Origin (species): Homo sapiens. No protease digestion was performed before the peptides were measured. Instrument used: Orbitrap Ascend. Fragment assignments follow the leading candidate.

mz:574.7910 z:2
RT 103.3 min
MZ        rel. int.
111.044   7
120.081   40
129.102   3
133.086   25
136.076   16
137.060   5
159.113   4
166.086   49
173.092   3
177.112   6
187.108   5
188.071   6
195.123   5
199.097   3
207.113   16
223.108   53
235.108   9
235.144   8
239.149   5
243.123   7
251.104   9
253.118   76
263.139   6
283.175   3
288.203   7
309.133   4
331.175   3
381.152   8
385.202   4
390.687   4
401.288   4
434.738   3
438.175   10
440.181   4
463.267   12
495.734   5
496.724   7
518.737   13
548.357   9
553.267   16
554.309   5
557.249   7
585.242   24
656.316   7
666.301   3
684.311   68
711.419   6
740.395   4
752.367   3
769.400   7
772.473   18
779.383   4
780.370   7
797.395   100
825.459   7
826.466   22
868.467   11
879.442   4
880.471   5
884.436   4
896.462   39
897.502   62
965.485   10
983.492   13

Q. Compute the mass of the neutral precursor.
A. (m/z − 1.00728) × 2 = 1147.567 Da.

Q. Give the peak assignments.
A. y1 +F (166.086) | y2 +S (253.118) | b3 +NEH (381.152) | b4 +G (438.175) | b5 +F (585.242) | b6 +V (684.311) | b7 +L (797.395) | b8 +V (896.462) | b9 +S (983.492) | y2-H2O (235.108) | b6-H2O (666.301) | b7-H2O (779.383) | b7-NH3 (780.370) | b7-NH3++ (390.687) | b8-NH3 (879.442) | b9-H2O (965.485) | a5 (557.249) | a6 (656.316) | a7 (769.400) | a8 (868.467) | int VS-CO (159.113) | int VS (187.108) | F immonium (120.081)

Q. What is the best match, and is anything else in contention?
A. {"NEHGFVLVSF": 0.99}
Probably co-isolated: SYANYFIRL, charge 2, m/z 573.80; its peaks: b2 (251.104) | y2 (288.203) | y3 (401.288) | y4 (548.357) | y5 (711.419) | y6 (825.459)